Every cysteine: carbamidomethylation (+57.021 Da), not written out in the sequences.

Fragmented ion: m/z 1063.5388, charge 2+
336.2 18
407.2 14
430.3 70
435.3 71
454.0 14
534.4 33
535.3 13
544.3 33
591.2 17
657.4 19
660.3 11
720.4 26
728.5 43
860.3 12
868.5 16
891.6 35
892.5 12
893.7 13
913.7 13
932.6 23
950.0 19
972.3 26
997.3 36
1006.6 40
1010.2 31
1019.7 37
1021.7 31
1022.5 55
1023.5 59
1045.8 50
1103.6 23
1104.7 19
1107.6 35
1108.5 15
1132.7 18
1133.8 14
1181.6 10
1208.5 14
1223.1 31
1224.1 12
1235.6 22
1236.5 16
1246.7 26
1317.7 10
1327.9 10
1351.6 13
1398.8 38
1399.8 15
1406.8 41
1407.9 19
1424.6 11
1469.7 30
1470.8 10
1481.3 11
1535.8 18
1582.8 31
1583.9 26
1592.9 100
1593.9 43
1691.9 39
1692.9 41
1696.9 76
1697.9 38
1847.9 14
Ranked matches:
- [Formyl]-HLGVVGECNIQYALNPVSK - fairly confident, 90%
Molecular formula: C93H148N26O29S
Monoisotopic mass: 2125.0626 Da
Precursor error: +0.2 ppm
Intensity explained: 66%
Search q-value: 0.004
From protein: Multifunctional protein URA2 (URA2, P07259)
Protein positions: 701-719
Organism: Saccharomyces cerevisiae
Neutral mass: 2125.063 Da
Residues the ladder does not order: H1-L2, P16-K19
Ions assigned: 336.2 = b3 | 407.2 = a4 | 430.3 = y4 | 435.3 = b4 | 534.4 = b5 | 535.3 = b5 iso1 | 544.3 = y5 | 657.4 = y6 | 720.4 = b7 | 728.5 = y7 | 891.6 = y8 | 892.5 = y8 iso1 | 972.3 = y18-H2O(2+) | 1019.7 = y9 | 1107.6 = b10 | 1108.5 = b10 iso1 | 1132.7 = y10 | 1133.8 = y10 iso1 | 1235.6 = b11 | 1236.5 = b11 iso1 | 1246.7 = y11 | 1398.8 = b12 | 1399.8 = b12 iso1 | 1406.8 = y12 | 1407.9 = y12 iso1 | 1469.7 = b13 | 1470.8 = b13 iso1 | 1535.8 = y13 | 1582.8 = b14 | 1583.9 = b14 iso1 | 1592.9 = y14 | 1593.9 = y14 iso1 | 1691.9 = y15 | 1692.9 = y15 iso1 | 1696.9 = b15 | 1697.9 = b15 iso1 | 1847.9 = y17

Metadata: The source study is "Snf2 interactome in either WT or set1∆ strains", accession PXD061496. The sample under study is from Saccharomyces cerevisiae. The study asks whether the histone H3K4 methyltransferase complex SET1C/COMPASS interacts with and methylates the SWI/SNF remodeler subunit Snf2 in vivo. GFP-tagged Snf2 was affinity-purified with GFP nanobodies from wild-type and set1 deletion yeast strains (three biological replicates each, plus untagged controls), and co-purifying proteins and modifications were identified by LC-MS/MS. Sample conditions: material: Snf2-GFP affinity purification; extract: GFP nanobody pull-down, in-gel trypsin digest. The digesting enzyme was trypsin. Measurements were performed with Orbitrap Fusion as the instrument. Low-resolution MS/MS; allow 0.5 m/z on fragment masses.